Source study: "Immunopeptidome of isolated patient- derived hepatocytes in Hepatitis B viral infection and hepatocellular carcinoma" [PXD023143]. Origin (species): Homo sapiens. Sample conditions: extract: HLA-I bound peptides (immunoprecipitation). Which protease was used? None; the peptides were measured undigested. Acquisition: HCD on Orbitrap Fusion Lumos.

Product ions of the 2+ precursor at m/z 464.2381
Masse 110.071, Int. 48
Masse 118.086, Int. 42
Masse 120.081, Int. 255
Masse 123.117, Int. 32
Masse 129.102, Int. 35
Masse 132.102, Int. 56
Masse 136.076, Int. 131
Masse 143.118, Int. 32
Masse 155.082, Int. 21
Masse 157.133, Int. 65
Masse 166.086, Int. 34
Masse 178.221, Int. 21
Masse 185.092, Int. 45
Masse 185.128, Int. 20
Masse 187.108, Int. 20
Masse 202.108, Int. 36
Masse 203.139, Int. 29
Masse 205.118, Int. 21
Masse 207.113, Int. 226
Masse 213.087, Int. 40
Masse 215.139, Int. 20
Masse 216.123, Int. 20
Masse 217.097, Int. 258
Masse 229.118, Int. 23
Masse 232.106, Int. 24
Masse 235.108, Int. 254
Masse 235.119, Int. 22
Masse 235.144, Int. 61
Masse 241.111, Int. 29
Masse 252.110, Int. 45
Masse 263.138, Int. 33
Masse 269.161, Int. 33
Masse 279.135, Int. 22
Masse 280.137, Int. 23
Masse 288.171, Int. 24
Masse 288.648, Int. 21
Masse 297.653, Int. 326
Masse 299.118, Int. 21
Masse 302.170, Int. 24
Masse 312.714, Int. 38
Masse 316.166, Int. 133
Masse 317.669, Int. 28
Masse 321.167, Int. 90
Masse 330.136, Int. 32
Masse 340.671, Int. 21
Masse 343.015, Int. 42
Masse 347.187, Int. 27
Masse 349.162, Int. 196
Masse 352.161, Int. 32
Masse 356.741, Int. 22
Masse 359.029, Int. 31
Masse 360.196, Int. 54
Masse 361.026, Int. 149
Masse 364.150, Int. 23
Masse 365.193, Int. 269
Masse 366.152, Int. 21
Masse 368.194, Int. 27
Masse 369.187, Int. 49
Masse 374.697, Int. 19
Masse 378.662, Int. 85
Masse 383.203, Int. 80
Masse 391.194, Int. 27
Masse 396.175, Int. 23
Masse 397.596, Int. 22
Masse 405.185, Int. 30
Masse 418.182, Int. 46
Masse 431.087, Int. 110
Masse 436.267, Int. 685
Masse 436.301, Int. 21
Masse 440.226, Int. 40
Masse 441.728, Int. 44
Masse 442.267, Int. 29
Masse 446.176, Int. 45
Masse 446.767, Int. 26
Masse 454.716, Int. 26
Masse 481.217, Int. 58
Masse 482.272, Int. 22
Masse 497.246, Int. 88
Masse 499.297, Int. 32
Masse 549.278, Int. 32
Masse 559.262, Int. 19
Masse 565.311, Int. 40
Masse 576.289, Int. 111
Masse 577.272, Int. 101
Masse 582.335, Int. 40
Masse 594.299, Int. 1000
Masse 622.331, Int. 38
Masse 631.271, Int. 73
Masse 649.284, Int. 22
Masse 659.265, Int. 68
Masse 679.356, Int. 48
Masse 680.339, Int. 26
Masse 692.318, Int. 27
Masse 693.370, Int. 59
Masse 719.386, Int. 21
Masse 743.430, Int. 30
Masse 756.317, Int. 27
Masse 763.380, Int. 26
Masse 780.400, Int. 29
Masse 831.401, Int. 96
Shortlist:
- FSVPGGHNL - 99%
Modified residues: none; Chemical formula: C42H62N12O12; Matched intensity: 50%; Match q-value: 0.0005; Organism: Homo sapiens; Observed mass: 926.462 Da; Order not shown by the fragments: H7-N8
Peak identities:
110.071,immonium H
120.081,immonium F
132.102,y1
155.082,int. PG
187.108,int. SV
207.113,a2
217.097,b2-H2O
229.118,y2-NH3
235.108,b2
252.110,int. HN
297.653,y6²⁺
316.166,b3-H2O
347.187,y7²⁺
349.162,int. PGGH
365.193,y3-H2O
366.152,int. GGHN
383.203,y3
440.226,y4
497.246,y5
577.272,y6-NH3
594.299,y6
693.370,y7
763.380,y8-NH3
780.400,y8